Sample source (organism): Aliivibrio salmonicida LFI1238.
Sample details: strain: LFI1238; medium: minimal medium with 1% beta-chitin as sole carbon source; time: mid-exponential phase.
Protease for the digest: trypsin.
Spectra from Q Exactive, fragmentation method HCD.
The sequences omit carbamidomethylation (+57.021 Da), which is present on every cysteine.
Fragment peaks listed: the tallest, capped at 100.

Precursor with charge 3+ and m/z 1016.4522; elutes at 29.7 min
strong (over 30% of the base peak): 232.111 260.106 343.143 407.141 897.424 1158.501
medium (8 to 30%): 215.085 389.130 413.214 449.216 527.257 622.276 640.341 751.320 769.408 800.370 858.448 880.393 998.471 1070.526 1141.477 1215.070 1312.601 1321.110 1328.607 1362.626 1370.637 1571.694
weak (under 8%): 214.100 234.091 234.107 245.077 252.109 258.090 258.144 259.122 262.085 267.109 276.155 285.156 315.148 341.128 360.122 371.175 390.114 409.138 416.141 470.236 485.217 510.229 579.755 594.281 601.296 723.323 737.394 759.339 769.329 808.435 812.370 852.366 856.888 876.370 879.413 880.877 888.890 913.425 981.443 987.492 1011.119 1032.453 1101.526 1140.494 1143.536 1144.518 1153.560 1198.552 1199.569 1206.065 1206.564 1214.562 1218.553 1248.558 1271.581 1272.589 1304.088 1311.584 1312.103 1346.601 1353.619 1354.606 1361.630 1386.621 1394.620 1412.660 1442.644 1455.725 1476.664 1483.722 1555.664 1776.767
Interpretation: CVM[Oxidation]PDTRPGIAFDENGICTPCLNHEK
Estimated confidence: confident
Modified residues: oxidation on M3; Error: -1.9 ppm; Share of listed intensity explained: 80%; Bond coverage: 20 of 25; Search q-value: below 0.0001; Protein's organism: Aliivibrio salmonicida; Precursor neutral mass: 3046.335 Da
Peak labels:
a2 232.111
int. CT-CO 234.091
int. DE 245.077
int. NH 252.109
int. PC 258.090
y2-H2O 258.144
b2 260.106
int. CT 262.085
int. HE 267.109
y2 276.155
int. NGI 285.156
b3-CH4SO 343.143
int. M[Oxidation]PD 360.122
int. PCL 371.175
b3-H2O 389.130
b3 407.141
y3 413.214
int. DENG 416.141
y7^2+ 449.216
int. PDTR 470.236
int. PCLN 485.217
y4-NH3 510.229
y4 527.257
y9^2+ 579.755
int. PGIAFD 601.296
int. PCLNH 622.276
y5 640.341
int. PCLNHE 751.320
y6 800.370
b7-CH4SO 812.370
b7 876.370
y7-H2O 879.413
y7-NH3 880.393
b16^2+ 888.890
y7 897.424
y8-NH3 981.443
y8 998.471
y9-H2O 1140.494
y9-NH3 1141.477
b10 1143.536
y9 1158.501
y21-H2O^2+ 1206.065
y21-NH3^2+ 1206.564
b11 1214.562
y21^2+ 1215.070
y10 1271.581
y22^2+ 1272.589
y11-NH3 1311.584
y23-H2O^2+ 1312.103
y23-NH3^2+ 1312.601
y23^2+ 1321.110
y11 1328.607
b12 1361.630
y24-CH4SO^2+ 1362.626
y24^2+ 1394.620
b13-CH4SO 1412.660
y12 1442.644
b13 1476.664
y13 1571.694
b16 1776.767